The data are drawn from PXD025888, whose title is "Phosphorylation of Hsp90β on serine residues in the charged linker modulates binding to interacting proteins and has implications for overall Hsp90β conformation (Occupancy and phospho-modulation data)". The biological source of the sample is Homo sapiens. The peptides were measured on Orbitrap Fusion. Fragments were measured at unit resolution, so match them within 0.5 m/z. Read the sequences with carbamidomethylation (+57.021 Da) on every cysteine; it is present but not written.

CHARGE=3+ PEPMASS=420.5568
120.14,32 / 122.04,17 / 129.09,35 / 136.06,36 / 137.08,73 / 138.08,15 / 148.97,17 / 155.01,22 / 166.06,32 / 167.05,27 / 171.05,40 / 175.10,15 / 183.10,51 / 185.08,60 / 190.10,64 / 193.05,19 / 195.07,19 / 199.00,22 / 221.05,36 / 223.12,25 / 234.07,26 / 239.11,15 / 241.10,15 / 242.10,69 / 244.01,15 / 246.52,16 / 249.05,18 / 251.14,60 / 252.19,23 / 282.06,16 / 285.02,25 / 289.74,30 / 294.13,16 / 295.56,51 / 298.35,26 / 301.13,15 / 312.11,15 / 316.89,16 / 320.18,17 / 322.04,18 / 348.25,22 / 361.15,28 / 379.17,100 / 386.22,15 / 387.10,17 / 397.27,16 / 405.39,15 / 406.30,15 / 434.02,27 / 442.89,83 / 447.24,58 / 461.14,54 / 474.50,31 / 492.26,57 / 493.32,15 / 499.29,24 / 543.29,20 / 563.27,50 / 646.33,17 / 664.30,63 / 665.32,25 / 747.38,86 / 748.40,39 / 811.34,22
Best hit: TPLHM[+15.9949]TALHGR[+10.0083] (confidence 99%)
Chemical formula: C47[13C]6H88N14[15N]4O15S
Theoretical neutral mass: 1258.6480 Da
Cleavages seen: 9 of 10
Protein match: Serine/threonine-protein phosphatase 6 regulatory ankyrin repeat subunit A (ANKRD28, O15084)
Protein positions: 308-318
Neutral mass: 1258.649 Da
Order not fixed by the main ion series: T1-P2
Ions assigned: a2 (171.05), y1 (185.08), y3^2 (190.10), b2 (199.00), y2 (242.10), y5^2 (282.06), b5-18^2 (289.74), b3-18 (294.13), b3 (312.11), y3-18 (361.15), y3 (379.17), y7^2 (406.30), y4 (492.26), y4 M+1 (493.32), y5 (563.27), y6 (664.30), y6 M+1 (665.32), y7 (811.34)